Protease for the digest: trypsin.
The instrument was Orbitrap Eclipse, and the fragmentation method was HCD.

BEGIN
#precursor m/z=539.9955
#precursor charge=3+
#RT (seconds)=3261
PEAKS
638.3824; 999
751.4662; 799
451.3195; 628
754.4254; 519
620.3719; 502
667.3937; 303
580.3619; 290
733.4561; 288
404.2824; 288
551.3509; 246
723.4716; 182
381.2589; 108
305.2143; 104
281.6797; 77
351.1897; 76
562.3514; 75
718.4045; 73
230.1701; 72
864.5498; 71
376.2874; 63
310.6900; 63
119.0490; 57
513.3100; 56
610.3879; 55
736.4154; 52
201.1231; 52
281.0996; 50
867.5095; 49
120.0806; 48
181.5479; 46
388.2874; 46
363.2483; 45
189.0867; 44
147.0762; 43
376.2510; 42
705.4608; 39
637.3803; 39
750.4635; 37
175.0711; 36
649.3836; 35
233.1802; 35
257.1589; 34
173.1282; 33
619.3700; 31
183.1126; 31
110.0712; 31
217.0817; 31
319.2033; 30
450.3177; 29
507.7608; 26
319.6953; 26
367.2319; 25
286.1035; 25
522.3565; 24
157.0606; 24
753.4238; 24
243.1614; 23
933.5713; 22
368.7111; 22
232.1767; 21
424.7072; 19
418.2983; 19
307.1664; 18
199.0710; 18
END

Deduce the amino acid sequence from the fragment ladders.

The precursor sits at m/z 539.9955 with charge 3+, so the neutral mass is 1616.965 Da.

y series, C-terminal residue first, counted from water plus a proton (19.018):
y1 451.3195: +432.3017 = K(+304.21)
y2 580.3619: +129.0424 = E
y3 667.3937: +87.0318 = S
y4 754.4254: +87.0317 = S
y5 867.5095: +113.0841 = L/I
MH+ minus the last y ion: 750.46 = residues not identified by this step

With a proton (1.007) as the starting point, the b ladder from the N-terminus reads:
b1 404.2824: +403.2751 = V with the terminal +304.21
b2 551.3509: +147.0685 = F
b3 638.3824: +87.0315 = S
b4 751.4662: +113.0838 = L/I
b5 864.5498: +113.0836 = L/I

The matching peptide is [TMTpro]-VFSIISSEK[TMTpro]; 1616.963 Da is its calculated mass. The ladders do not distinguish L from I.

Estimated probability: 99%
Annotated peaks: y1 451.3195 | y2 580.3619 | y3 667.3937 | y4 754.4254 | y5 867.5095 | b1 404.2824 | b2 551.3509 | b3 638.3824 | b4 751.4662 | b5 864.5498 | y2-H2O 562.3514 | y2-H2O(2+) 281.6797 | y3-H2O 649.3836 | y4-H2O 736.4154 | y4-H2O(2+) 368.7111 | b3-H2O 620.3719 | b4-H2O 733.4561 | b6-H2O 933.5713 | a1 376.2874 | a3 610.3879 | a4 723.4716 | int SS-CO 147.0762 | int SS-H2O 157.0606 | int SI-CO 173.1282 | int SS 175.0711 | int SI-H2O 183.1126 | int SE-CO 189.0867 | int SE-H2O 199.0710 | int SI 201.1231 | int SE 217.0817 | F immonium 120.0806 | tag ion 305.2143